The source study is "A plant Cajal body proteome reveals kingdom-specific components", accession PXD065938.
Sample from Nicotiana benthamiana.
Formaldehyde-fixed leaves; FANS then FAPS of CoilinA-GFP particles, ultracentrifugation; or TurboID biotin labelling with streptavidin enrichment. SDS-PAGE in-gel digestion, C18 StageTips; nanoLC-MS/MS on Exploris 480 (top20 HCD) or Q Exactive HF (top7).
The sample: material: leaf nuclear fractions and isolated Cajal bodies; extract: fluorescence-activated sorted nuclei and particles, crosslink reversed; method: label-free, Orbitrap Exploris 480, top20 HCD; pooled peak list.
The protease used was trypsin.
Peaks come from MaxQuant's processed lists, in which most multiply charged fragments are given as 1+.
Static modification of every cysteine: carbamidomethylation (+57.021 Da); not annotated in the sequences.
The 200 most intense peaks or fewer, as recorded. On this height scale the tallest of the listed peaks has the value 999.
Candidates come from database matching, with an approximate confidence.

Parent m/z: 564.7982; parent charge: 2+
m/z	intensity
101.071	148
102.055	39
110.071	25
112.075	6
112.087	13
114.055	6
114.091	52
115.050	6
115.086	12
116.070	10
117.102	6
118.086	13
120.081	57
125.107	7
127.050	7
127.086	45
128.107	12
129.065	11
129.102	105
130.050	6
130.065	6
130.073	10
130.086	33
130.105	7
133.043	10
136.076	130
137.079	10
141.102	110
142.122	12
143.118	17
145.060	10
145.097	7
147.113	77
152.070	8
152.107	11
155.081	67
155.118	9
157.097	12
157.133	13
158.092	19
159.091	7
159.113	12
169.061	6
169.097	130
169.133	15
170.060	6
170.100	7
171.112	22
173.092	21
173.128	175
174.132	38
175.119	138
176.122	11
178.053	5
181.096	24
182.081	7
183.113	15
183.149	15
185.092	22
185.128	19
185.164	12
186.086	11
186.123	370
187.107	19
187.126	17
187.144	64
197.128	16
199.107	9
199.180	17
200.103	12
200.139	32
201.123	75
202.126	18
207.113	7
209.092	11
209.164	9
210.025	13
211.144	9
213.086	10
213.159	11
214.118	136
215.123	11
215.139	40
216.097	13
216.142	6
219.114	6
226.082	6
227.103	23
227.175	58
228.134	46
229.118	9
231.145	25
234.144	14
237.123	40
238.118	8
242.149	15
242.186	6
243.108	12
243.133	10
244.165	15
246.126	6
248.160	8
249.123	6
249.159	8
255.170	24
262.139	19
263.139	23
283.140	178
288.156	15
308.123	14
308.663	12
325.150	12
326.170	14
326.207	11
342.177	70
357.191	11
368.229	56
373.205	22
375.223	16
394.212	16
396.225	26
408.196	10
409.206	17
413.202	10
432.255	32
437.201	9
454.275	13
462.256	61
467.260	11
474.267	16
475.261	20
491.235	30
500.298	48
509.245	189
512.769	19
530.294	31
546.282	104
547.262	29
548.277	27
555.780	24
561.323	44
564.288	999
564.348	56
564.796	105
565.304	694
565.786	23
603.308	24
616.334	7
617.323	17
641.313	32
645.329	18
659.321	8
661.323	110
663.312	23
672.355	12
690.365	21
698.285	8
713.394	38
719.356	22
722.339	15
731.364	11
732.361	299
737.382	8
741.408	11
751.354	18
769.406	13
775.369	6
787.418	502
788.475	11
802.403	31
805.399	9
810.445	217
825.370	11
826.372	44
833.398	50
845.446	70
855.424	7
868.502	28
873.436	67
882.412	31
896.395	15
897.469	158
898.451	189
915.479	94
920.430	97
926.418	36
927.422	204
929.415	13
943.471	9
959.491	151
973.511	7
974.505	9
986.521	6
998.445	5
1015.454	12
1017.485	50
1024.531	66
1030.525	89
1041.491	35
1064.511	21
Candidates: {"NVQPEVSLDK": 0.99}
Modifications: none; Calculated monoisotopic mass: 1127.5823 Da; Error: -0.4 ppm; Share of listed intensity explained: 25%; Residues whose order the peaks leave open: N1-V2
Explained peaks: 147.113 y1+, 262.139 y2+, 375.223 y3+, 462.256 y4+, 561.323 y5+, 690.365 y6+, 787.418 y7+, 394.212 y7++, 915.479 y8+, 214.118 b2+, 342.177 b3+, 129.102 y1-H2O+, 130.086 y1-NH3+, 672.355 y6-H2O+, 769.406 y7-H2O+, 897.469 y8-H2O+, 898.451 y8-NH3+, 325.150 b3-NH3+, 186.123 a2+, 564.796 precursor++, 326.170 PEV internal, 413.202 PEVS internal, 641.313 PEVSLD internal, 101.071 imm(Q), 102.055 imm(E), 187.126 a2+ isotope, 215.123 b2+ isotope